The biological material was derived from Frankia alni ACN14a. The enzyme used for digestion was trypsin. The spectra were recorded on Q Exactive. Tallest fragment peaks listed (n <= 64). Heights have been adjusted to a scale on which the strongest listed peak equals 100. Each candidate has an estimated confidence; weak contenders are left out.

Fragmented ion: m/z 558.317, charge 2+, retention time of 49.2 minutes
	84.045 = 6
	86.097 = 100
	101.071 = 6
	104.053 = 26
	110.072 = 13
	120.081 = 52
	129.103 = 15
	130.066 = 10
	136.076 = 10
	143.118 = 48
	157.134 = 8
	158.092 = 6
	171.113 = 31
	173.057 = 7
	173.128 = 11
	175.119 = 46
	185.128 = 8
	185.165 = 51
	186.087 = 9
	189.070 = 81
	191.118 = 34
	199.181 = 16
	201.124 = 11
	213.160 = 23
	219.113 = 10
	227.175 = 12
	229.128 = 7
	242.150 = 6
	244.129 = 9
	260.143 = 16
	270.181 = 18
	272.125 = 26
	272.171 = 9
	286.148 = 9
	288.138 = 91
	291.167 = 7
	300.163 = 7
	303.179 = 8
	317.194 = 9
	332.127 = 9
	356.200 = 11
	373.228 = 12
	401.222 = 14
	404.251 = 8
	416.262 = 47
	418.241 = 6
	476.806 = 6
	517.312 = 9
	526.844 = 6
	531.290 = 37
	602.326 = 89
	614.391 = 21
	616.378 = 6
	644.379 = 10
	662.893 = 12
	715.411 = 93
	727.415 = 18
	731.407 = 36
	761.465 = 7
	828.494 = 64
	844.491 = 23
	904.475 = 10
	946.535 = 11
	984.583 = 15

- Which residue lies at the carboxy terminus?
  Arginine, i.e. R.

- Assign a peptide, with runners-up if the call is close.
  MGVLLADVAAR
Estimated confidence: 99%

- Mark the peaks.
  175.119 y1 | 317.194 y3 | 416.262 y4 | 531.290 y5 | 602.326 y6 | 715.411 y7 | 828.494 y8 | 984.583 y10 | 189.070 b2 | 288.138 b3 | 401.222 b4 | 158.092 y1-NH3 | 229.128 y2-NH3 | 260.143 a3 | 373.228 a4 | 157.134 int LA-CO | 185.128 int LA | 185.165 int VL-CO | 199.181 int LL-CO | 213.160 int VL | 227.175 int LL | 270.181 int GVL | 86.097 imm. L/I | 104.053 imm. M
Likely interfering peptide: AVANFPILGSK [z=2] - 171.113 b2 | 242.150 b3 | 291.167 y3 | 404.251 y4 | 614.391 y6 | 946.535 y9